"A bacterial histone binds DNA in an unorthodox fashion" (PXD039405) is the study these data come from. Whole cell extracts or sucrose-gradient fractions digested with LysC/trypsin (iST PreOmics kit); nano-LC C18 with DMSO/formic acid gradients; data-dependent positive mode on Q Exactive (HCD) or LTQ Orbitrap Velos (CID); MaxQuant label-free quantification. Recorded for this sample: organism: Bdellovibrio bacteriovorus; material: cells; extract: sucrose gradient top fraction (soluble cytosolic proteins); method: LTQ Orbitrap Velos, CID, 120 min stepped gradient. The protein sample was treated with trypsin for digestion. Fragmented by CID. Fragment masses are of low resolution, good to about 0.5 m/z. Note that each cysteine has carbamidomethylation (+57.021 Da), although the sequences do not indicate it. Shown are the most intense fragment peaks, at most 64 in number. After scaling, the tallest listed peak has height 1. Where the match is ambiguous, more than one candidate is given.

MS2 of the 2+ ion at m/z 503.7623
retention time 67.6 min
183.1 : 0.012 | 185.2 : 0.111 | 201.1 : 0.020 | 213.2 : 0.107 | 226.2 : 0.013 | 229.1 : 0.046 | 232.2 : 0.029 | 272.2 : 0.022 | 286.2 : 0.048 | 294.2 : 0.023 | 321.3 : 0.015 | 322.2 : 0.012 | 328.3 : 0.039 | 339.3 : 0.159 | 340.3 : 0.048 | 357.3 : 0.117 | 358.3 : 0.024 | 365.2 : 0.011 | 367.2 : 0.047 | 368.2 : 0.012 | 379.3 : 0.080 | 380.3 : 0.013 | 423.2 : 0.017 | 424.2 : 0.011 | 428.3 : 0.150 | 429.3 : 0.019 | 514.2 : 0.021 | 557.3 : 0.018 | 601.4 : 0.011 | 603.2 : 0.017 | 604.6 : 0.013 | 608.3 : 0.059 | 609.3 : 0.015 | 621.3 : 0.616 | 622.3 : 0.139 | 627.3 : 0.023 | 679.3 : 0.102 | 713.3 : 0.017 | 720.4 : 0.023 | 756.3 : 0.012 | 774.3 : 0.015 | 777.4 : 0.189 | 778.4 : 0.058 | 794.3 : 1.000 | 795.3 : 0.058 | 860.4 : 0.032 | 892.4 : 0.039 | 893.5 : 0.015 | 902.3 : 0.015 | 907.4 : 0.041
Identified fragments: [(794.3, "y7"), (777.4, "y7-NH3"), (185.2, "a2"), (213.2, "b2"), (679.3, "y6"), (608.3, "y5"), (778.4, "y7-NH3 isotope"), (795.3, "y7 isotope"), (907.4, "y8"), (328.3, "b3"), (860.4, "b8"), (294.2, "y2"), (514.2, "b5"), (713.3, "b7"), (609.3, "y5 isotope"), (365.2, "y3")]
Rank 1: VIDADQAFK [0.99]
Modifications: none; Precursor mass error: -3.0 ppm; Bonds covered: 8 of 8; Precursor neutral mass: 1005.510 Da